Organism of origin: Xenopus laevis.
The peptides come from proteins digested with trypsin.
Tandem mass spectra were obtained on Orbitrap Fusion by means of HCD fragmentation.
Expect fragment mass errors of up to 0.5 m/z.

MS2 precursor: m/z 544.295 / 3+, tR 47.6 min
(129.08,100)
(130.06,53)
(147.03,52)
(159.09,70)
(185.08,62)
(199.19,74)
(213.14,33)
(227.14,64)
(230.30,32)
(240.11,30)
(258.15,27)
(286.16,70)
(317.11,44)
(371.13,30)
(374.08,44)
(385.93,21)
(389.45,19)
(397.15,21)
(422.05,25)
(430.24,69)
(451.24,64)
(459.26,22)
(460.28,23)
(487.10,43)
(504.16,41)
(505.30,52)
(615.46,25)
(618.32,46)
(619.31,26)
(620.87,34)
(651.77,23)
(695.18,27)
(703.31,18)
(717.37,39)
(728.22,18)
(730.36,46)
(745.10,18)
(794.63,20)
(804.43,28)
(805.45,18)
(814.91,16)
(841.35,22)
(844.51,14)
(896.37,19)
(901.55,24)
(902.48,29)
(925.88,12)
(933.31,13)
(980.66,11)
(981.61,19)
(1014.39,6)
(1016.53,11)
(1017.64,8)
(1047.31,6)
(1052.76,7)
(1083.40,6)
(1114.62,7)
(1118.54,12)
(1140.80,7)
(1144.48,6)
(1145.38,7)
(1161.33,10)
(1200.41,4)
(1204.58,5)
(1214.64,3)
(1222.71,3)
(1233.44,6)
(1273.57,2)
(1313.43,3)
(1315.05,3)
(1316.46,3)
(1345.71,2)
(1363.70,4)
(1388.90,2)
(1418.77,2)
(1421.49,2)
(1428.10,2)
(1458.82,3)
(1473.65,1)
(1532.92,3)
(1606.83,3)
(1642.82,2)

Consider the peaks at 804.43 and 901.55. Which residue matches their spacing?
The match is proline (P): gap 97.12, residue mass 97.05.

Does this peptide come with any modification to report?
Negative.

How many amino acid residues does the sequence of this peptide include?
14 amino acid residues.

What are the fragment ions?
m/z 129.08: y1-18
m/z 147.03: y1
m/z 199.19: a2
m/z 227.14: b2
m/z 258.15: y2-18
m/z 374.08: b3
m/z 451.24: y8^2
m/z 459.26: a4
m/z 487.10: b4
m/z 505.30: y4
m/z 618.32: y5
m/z 703.31: y12^2
m/z 717.37: y6
m/z 730.36: b6
m/z 804.43: y7
m/z 805.45: y7 13C
m/z 896.37: b8-18
m/z 901.55: y8
m/z 1016.53: y9
m/z 1017.64: y9 13C
m/z 1144.48: y10

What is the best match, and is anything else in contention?
PEFLQDPSVLTKEK
How sure: confident
Other candidates: none in contention

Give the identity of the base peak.
Identity of m/z 129.08: y1-18 - the last residue (K), charge 1+ after loss of water.